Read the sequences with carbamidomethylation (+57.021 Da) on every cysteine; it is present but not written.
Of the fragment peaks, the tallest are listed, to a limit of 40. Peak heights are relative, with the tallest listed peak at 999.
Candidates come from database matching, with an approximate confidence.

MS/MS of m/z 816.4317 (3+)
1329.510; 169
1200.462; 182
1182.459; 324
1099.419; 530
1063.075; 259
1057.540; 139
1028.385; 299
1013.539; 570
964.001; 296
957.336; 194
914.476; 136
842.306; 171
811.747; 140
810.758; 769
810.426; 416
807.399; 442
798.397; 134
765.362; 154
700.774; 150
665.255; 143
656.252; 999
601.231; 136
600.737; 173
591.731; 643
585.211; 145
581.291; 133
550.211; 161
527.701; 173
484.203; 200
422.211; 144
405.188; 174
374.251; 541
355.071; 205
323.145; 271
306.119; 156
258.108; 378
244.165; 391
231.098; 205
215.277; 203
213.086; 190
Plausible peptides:
* QGHVVVATRDDLVGQYVGHTAPK (confidence 90%)
Precursor mass error: +0.6 ppm
Matched intensity: 34%
Source protein: CbbX protein (cbbX, D8LPQ0)
Protein's organism: Ectocarpus siliculosus
Precursor neutral mass: 2446.273 Da
Stretches of unproven order: Q1-H3, A7-V13, G14-A21, P22-K23
Peaks accounted for: y2 at 244.165, b3-NH3 at 306.119, b3 at 323.145, b4-NH3 at 405.188, b4 at 422.211, b11-NH3++ at 581.291, parent-H2O+++ at 810.426, parent-NH3+++ at 810.758, y17++ at 914.476, y18++ at 964.001, y19++ at 1013.539, y10 at 1057.540, y20++ at 1063.075

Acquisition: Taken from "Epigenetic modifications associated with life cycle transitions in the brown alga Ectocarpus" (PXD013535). Derived from Ectocarpus siliculosus. The sample: strain: Ec32; material: histones from isolated nuclei; extract: acid-extracted histones, SDS-PAGE gel band, protease digest. Digestion was done with trypsin. The spectra come from Q Exactive HF-X, and fragmentation was by HCD.